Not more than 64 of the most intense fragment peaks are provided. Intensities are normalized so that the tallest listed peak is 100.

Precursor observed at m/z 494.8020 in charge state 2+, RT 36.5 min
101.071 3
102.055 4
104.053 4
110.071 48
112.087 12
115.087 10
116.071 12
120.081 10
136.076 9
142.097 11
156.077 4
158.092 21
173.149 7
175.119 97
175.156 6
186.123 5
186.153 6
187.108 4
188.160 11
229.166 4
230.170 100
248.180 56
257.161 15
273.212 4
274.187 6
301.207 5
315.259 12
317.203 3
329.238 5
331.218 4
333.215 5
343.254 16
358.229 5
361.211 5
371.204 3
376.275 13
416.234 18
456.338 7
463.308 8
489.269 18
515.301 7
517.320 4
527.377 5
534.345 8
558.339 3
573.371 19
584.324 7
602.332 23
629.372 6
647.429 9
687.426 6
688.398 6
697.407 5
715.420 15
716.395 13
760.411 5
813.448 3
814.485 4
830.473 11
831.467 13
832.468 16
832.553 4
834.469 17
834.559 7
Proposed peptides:
1) [+229.1629]-ADVSLVR (almost certain, 99%)
Monoisotopic mass: 987.5916 Da
Mass error: -2.2 ppm
Matched intensity: 45%
From protein: Filamin B (FLNB, A0A669C9V6)
Residues: 989-995
Order taken from the database: none
Assignments: 175.119 (y1); 274.187 (y2); 573.371 (y5); 688.398 (y6); 301.207 (b1); 416.234 (b2); 515.301 (b3); 602.332 (b4); 715.420 (b5); 814.485 (b6); 158.092 (y1-NH3); 257.161 (y2-NH3); 584.324 (b4-H2O); 697.407 (b5-H2O); 273.212 (a1); 687.426 (a5); 112.087 (R-NH3 immonium); 230.170 (cleaved tag)

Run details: Organism: Oreochromis niloticus niloticus. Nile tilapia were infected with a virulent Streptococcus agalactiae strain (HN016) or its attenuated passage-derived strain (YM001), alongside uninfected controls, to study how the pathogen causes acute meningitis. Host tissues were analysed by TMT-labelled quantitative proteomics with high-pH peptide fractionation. Experimental condition: fraction: 10. The protein sample was treated with trypsin for digestion. Measured on Q Exactive (HCD).